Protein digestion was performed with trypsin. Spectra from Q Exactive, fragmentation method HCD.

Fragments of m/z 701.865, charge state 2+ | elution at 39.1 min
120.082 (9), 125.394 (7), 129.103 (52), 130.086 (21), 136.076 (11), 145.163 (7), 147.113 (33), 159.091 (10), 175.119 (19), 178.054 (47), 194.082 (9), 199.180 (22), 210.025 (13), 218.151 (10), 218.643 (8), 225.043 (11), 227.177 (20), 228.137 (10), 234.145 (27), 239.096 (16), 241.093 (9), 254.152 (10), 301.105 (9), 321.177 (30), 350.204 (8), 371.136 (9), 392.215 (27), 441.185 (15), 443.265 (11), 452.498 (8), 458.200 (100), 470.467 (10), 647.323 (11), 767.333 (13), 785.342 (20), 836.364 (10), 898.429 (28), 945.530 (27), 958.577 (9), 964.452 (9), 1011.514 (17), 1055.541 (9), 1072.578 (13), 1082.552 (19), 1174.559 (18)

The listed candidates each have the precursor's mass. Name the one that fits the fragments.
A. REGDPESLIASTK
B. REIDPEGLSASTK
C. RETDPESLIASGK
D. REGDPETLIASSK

D, namely REGDPETLIASSK.

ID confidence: 99%
Interpreted peaks: 129.103 (y1-H2O), 130.086 (y1-NH3), 147.113 (y1), 199.180 (int(LI-CO)), 227.177 (int(LI)), 234.145 (y2), 321.177 (y3), 392.215 (y4), 458.200 (b4), 767.333 (b7-H2O), 785.342 (b7), 898.429 (b8), 945.530 (y9), 1011.514 (b9), 1082.552 (b10)